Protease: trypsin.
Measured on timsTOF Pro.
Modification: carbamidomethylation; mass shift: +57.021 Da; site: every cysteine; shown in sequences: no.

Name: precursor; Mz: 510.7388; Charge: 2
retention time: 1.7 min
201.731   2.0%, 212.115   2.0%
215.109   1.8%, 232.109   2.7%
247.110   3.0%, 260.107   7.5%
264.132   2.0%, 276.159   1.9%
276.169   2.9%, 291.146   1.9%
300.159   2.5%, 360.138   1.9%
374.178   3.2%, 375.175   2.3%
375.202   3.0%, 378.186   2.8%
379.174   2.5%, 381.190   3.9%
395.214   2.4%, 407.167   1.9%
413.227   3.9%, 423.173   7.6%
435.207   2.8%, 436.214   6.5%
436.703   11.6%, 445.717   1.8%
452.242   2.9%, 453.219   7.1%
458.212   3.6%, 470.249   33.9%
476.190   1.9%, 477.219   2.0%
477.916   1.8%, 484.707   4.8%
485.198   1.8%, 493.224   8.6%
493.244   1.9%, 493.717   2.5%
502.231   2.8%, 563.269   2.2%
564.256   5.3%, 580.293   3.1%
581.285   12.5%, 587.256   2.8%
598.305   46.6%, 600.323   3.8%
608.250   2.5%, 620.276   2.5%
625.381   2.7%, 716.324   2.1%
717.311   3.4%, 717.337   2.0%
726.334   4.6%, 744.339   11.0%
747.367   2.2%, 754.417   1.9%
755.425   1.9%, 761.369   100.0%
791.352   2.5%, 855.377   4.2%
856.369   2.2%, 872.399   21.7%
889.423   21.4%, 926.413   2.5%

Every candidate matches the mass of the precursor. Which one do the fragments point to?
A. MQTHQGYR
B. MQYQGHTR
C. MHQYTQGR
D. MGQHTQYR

B

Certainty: confident, 99%
Assignments: [(761.369, "y6"), (598.305, "y5"), (470.249, "y4"), (872.399, "y7-17"), (889.423, "y7"), (581.285, "y5-17"), (436.703, "y7-17^2"), (744.339, "y6-17"), (423.173, "b3"), (260.107, "b2"), (453.219, "y4-17"), (436.214, "y7-18^2"), (413.227, "y3"), (381.190, "y6^2"), (580.293, "y5-18"), (276.169, "y2"), (452.242, "y4-18"), (502.231, "precursor-17^2"), (232.109, "a2"), (608.250, "b5"), (395.214, "y3-18"), (291.146, "y5-17^2")]